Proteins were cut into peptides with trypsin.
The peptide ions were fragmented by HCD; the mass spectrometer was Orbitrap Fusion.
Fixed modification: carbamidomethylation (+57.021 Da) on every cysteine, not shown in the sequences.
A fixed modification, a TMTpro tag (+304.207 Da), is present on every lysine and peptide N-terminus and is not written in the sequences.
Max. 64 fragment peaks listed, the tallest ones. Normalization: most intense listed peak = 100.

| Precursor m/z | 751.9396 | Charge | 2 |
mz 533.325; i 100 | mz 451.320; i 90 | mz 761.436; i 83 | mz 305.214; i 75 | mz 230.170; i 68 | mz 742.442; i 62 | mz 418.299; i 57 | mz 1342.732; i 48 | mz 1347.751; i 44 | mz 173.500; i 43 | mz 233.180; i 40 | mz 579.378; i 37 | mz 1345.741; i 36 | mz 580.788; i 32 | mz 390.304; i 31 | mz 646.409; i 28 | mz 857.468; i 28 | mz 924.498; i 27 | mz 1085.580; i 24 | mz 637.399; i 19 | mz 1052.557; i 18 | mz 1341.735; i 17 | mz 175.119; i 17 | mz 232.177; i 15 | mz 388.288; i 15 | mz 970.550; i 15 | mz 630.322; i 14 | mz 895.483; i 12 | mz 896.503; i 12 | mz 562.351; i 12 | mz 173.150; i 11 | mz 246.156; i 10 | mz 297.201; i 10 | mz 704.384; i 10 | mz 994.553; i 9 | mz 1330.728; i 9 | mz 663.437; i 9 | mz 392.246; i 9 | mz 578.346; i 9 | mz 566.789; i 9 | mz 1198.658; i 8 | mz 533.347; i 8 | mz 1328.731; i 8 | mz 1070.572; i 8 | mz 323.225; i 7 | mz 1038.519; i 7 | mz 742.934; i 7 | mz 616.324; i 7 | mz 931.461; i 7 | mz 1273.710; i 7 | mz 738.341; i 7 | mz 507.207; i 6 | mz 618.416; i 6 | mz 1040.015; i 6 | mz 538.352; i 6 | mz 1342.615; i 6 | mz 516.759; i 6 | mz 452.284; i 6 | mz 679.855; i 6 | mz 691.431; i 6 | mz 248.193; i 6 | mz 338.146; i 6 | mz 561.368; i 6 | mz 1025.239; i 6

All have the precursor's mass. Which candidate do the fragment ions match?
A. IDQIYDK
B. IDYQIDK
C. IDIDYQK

IDIDYQK, candidate C. Matched b and y ions per candidate: 6 for A, 6 for B and 12 for C.

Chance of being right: 0.99
Fragment assignments:
* 305.214 = intact tag
* 390.304 = a1
* 418.299 = b1
* 451.320 = y1
* 507.207 = int DIDY
* 533.325 = b2
* 561.368 = y2-H2O
* 562.351 = y2-NH3
* 579.378 = y2
* 618.416 = a3
* 646.409 = b3
* 742.442 = y3
* 742.934 = parent-H2O^2
* 761.436 = b4
* 857.468 = y4
* 896.503 = a5
* 924.498 = b5
* 970.550 = y5
* 1052.557 = b6
* 1085.580 = y6